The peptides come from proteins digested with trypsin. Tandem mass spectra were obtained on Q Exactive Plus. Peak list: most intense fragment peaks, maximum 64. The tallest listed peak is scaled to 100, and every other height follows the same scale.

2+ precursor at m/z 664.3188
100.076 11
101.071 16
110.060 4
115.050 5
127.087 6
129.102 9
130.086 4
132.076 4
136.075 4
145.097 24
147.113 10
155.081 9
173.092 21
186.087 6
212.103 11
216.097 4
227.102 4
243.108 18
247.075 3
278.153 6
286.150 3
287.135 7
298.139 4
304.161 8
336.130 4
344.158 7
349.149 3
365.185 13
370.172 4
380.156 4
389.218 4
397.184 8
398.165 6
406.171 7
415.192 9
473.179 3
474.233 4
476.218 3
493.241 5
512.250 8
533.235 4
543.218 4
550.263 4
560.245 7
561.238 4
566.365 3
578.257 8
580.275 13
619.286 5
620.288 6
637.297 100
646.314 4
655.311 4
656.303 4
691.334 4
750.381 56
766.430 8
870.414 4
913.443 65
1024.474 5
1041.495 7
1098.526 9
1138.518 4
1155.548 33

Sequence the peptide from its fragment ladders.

The neutral mass of the precursor (m/z 664.3188, 2+) is 1326.623 Da.

Stepping through the y ions from the C-terminus, beginning from water plus a proton (19.018):
y1 147.113: +128.095 = K
y2 278.153: +131.040 = M
y3 365.185: +87.032 = S
y4 493.241: +128.056 = Q
y5 580.275: +87.034 = S
y6 637.297: +57.022 = G
y7 750.381: +113.084 = L/I
y8 913.443: +163.062 = Y
y9 1041.495: +128.052 = Q
y10 1098.526: +57.031 = G
y11 1155.548: +57.022 = G
Going from the last y ion to the whole peptide (MH+): 172.08 = a gap, perhaps A + T

b series (read from the N-terminus; start 1.007, a proton):
b2 173.092: +172.085 = a gap, perhaps A + T
b? 287.135: +114.043 = possibly N, or G + G
b? 415.192: +128.057 = Q
b? 578.257: +163.065 = Y
b? 691.334: +113.077 = L/I

What the steps support is [172.085 Da]GGQYLGSQSMK; they leave the rest open. Mass does not tell L from I, so L stands for either.

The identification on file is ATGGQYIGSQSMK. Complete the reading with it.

AT weighs 172.085, for the gap of 172.085.
Its calculated mass is 1326.624 Da, and the precursor gives 1326.623.

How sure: 0.99
Interpreted peaks: 637.297 = y6; 913.443 = y8; 750.381 = y7; 1155.548 = y11; 145.097 = a2; 173.092 = b2; 243.108 = internal GGQ; 101.071 = imm. Q; 580.275 = y5; 365.185 = y3; 212.103 = b3-H2O; 147.113 = y1; 1098.526 = y10; 415.192 = b5; 155.081 = b2-H2O; 129.102 = y1-H2O; 512.250 = y9-H2O 2+; 397.184 = b5-H2O; 578.257 = b6; 344.158 = internal TGGQ; 1041.495 = y9; 406.171 = internal GGQY; 560.245 = b6-H2O; 287.135 = b4; 278.153 = y2; 186.087 = internal GQ; 398.165 = b5-NH3; 620.288 = y12-NH3 2+; 115.050 = internal GG; 493.241 = y4; 1024.474 = y9-NH3; 619.286 = y6-H2O; 136.075 = imm. Y; 216.097 = internal SQ; 655.311 = parent-H2O 2+; 691.334 = b7; 130.086 = y1-NH3; 550.263 = a6; 1138.518 = y11-NH3; 476.218 = y4-NH3; 349.149 = internal GQY